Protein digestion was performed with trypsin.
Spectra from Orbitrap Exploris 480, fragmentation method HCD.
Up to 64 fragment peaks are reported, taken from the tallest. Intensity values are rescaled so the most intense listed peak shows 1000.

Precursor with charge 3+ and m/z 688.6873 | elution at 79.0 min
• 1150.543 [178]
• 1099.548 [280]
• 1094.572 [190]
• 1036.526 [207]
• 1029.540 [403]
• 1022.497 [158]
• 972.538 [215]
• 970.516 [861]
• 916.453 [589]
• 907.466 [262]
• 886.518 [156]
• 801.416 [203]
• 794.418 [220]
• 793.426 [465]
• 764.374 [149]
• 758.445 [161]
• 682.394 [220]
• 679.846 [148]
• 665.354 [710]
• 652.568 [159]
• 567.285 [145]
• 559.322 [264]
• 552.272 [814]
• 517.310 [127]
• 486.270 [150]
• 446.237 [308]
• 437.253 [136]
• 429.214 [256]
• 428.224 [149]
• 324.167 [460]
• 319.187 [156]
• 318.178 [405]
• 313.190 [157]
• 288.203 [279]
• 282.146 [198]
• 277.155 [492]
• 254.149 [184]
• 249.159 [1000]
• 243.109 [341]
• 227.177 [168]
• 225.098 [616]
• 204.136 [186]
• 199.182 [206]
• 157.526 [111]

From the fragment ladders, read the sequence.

Precursor neutral mass is 2063.040 Da (m/z 688.6873, charge state 3+).

The y ions, taken from the C-terminus, build up from water plus a proton (19.018):
y2 204.136: +185.118 = perhaps G + K (order unknown)
y3 318.178: +114.042 = N
y4 446.237: +128.059 = Q
y5 559.322: +113.085 = L/I
y7 801.416: +242.094 = perhaps N + Q (order unknown)
y8 916.453: +115.037 = D
y9 1029.540: +113.087 = L/I
Delta (MH+ - last y): 1034.51 = an unresolved gap

b ladder (N-terminus first), start = proton (1.007):
b2 225.098: +224.091 = perhaps H + S (order unknown)
b3 324.167: +99.069 = V
b4 437.253: +113.086 = L/I
b5 552.272: +115.019 = D
b6 665.354: +113.082 = L/I
b7 793.426: +128.072 = Q
b8 907.466: +114.040 = N

b 907.466 plus y 1029.540 differs from the neutral mass plus two protons by 128.05 = Q

So far the sequence reads <gap 224.091>VLDLQNQLD<gap 242.094>LQN<gap 185.118>, with masses in place of the unread parts. Leu and Ile weigh the same, so both are written L.

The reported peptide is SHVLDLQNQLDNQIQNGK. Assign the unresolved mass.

Gap 224.091 -> SH (224.091)
Gap 242.094 -> NQ (242.102)
Gap 185.118 -> GK (185.116)
Its calculated mass is 2063.040 Da, and the precursor gives 2063.040.

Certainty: very high, 99%
Peaks accounted for:
m/z 552.272: b5
m/z 665.354: b6
m/z 225.098: b2
m/z 916.453: y8
m/z 793.426: b7
m/z 324.167: b3
m/z 318.178: y3
m/z 1029.540: y9
m/z 243.109: internal QN
m/z 446.237: y4
m/z 559.322: y5
m/z 907.466: b8
m/z 429.214: y4-NH3
m/z 801.416: y7
m/z 204.136: y2
m/z 428.224: y4-H2O
m/z 437.253: b4